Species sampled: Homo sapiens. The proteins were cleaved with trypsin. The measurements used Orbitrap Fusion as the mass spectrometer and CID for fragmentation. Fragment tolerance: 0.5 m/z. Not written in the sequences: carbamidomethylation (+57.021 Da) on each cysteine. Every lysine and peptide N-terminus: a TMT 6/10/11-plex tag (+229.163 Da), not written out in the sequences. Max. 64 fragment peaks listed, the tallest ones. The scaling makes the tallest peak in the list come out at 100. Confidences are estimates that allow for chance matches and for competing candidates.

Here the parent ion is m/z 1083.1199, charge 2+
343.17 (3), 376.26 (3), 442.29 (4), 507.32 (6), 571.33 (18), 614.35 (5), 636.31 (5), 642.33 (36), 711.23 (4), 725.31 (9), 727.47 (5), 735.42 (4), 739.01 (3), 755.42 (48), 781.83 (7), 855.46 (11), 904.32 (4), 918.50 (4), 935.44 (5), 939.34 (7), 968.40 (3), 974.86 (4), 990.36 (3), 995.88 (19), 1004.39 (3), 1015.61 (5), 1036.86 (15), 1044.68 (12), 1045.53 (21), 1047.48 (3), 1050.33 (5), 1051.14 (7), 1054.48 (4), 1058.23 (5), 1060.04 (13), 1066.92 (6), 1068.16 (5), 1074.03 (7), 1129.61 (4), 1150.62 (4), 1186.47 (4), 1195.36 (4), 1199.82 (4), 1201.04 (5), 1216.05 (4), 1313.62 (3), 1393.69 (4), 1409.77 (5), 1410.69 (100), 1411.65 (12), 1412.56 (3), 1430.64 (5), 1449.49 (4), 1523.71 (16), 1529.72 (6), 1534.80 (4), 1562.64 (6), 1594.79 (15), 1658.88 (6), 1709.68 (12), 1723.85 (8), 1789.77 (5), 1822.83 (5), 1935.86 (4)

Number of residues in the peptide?
Residue count: 15.

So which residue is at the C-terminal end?
K = lysine.

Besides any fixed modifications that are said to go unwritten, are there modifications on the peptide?
None.

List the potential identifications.
1) LVEALPYNTSLVEMK: secure, 99%

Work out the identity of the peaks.
y1 (376.26), y2 (507.32), y3 (636.31), y4 (735.42), y6 (935.44), y8 (1150.62), y9 (1313.62), y10 (1410.69), y11 (1523.71), y12 (1594.79), y13 (1723.85), y14 (1822.83), b1 (343.17), b2 (442.29), b3 (571.33), b4 (642.33), b5 (755.42), b7 (1015.61), b8 (1129.61), b11 (1430.64), b12 (1529.72), b13 (1658.88), b14 (1789.77), y6-NH3 (918.50), y10-NH3 (1393.69), a4 (614.35), a5 (727.47), p-H2O 2+ (1074.03), y10 iso1 (1411.65)

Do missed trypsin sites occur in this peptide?
Count: 0.

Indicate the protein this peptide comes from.
Tropomodulin-1 (TMOD1, P28289), residues 272 to 286.

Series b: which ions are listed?
b1, b2, b3, b4, b5, b7, b8, b11, b12, b13 and b14.